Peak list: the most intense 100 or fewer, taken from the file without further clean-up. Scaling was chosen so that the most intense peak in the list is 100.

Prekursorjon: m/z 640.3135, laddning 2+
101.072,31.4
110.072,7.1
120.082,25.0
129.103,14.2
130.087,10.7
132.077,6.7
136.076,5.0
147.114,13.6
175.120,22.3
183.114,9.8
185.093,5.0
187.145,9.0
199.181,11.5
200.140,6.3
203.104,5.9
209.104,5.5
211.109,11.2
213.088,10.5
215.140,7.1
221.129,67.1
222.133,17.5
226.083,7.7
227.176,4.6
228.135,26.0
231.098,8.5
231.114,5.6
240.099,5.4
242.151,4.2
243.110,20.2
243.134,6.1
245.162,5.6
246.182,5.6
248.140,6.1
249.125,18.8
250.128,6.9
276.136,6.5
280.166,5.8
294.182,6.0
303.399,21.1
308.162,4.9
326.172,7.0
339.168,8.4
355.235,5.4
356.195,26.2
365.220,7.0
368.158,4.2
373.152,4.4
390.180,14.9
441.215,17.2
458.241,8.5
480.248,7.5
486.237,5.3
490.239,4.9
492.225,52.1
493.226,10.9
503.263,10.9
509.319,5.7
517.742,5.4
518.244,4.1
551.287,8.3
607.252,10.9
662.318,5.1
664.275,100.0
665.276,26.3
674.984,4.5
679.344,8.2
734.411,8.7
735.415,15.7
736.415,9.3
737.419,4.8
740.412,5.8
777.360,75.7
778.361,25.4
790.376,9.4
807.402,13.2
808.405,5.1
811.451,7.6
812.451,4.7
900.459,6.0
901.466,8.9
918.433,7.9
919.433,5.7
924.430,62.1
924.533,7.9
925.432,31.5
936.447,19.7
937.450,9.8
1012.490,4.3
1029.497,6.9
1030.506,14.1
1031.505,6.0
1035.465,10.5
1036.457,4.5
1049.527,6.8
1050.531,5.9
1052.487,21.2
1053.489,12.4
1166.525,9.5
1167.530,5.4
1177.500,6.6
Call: INQFIGDGMER
ID confidence: 0.99
Lower-ranked matches: nothing close
Mass error: +7.6 ppm; Matched intensity: 52%; Bond coverage: 8 of 10; Measured neutral mass: 1278.612 Da
Interpreted peaks: 175.120 y1 | 492.225 y4 | 607.252 y5 | 664.275 y6 | 777.360 y7 | 924.430 y8 | 1052.487 y9 | 1166.525 y10 | 228.135 b2 | 356.195 b3 | 503.263 b4 | 1035.465 y9-NH3 | 517.742 y9-H2O²⁺ | 211.109 b2-NH3 | 339.168 b3-NH3 | 486.237 b4-NH3 | 200.140 a2 | 243.110 int(NQ) | 248.140 int(QF-CO) | 276.136 int(QF) | 390.180 int(NQF) | 101.072 imm. Q | 120.082 imm. F | 493.226 y4 iso1 | 518.244 y9-H2O²⁺ iso1 | 665.276 y6 iso1 | 778.361 y7 iso1 | 925.432 y8 iso1 | 1053.489 y9 iso1 | 1167.530 y10 iso1

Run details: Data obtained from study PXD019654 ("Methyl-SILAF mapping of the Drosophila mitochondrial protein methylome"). In terms of species, the sample is from Drosophila melanogaster. The protease used was trypsin. The fragments were produced by HCD.